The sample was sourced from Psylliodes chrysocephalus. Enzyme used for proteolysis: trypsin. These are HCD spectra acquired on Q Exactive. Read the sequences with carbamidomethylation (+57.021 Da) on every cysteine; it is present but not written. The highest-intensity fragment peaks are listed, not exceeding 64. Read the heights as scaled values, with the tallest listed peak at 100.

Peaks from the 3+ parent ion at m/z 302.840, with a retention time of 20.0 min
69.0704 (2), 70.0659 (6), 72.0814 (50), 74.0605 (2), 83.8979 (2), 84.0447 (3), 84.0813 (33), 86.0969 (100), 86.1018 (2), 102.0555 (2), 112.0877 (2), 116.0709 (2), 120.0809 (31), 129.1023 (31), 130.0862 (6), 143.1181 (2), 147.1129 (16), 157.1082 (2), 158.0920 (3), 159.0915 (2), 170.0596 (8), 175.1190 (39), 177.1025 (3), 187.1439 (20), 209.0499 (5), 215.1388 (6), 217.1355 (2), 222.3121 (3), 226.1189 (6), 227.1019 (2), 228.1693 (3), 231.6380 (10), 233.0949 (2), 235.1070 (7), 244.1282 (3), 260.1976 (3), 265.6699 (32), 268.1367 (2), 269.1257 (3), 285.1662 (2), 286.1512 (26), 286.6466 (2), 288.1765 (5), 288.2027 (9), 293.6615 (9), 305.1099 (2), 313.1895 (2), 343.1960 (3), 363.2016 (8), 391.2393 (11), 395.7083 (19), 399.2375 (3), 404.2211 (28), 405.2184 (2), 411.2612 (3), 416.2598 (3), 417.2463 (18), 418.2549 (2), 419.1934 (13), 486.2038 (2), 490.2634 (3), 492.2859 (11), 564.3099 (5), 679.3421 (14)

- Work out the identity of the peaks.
  175.1190	y1
417.2463	y3
564.3099	y4
679.3421	y5
404.2211	y6²⁺
228.1693	b2
343.1960	b3
490.2634	b4
157.1082	y1-H2O
158.0920	y1-NH3
286.1512	y2-H2O
399.2375	y3-H2O
395.7083	y6-NH3²⁺
293.6615	b5-NH3²⁺
244.1282	int. KD
72.0814	imm V
84.0447	imm E-H2O
84.0813	imm K-NH3
86.0969	imm L/I
102.0555	imm E
112.0877	imm R-NH3
120.0809	imm F

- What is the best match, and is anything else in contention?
  VKDFLER [0.99]

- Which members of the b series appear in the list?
  b2, b3 and b4.

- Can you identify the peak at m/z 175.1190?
  m/z 175.1190 is identified as y1, representing the last residue (R), charge 1+.

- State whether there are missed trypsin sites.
  1, located after K2.

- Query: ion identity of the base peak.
  Peak at m/z 86.0969, assigned imm L/I: the immonium ion of leucine or isoleucine.